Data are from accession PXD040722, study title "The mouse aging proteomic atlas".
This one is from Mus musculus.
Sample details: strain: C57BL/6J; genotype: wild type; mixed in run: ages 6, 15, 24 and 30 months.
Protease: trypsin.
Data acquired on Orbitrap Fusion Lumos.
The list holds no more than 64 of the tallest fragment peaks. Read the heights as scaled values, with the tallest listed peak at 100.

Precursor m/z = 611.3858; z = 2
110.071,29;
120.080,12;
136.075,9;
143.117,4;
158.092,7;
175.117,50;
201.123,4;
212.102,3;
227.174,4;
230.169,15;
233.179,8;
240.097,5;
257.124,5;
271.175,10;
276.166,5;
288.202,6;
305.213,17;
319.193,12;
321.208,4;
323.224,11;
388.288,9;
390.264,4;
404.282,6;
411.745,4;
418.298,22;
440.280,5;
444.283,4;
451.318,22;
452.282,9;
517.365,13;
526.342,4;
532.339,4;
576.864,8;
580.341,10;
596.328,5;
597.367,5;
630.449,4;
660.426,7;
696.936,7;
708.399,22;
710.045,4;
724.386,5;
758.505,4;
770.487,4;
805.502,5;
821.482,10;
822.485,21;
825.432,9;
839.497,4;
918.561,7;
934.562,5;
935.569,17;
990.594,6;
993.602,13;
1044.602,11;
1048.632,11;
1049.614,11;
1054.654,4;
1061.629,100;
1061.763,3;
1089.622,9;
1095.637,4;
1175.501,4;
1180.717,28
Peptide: [TMTpro]-FQQLLLR
Confidence: 90%
Other contenders: n/a
Precursor error: +0.4 ppm
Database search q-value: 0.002
Organism: Mus musculus
Order taken from the database: none
Peak identities: 175.117 y1+; 288.202 y2+; 770.487 y6+; 452.282 b1+; 580.341 b2+; 708.399 b3+; 821.482 b4+; 934.562 b5+; 158.092 y1-NH3+; 271.175 y2-NH3+; 120.080 imm. F; 305.213 whole tag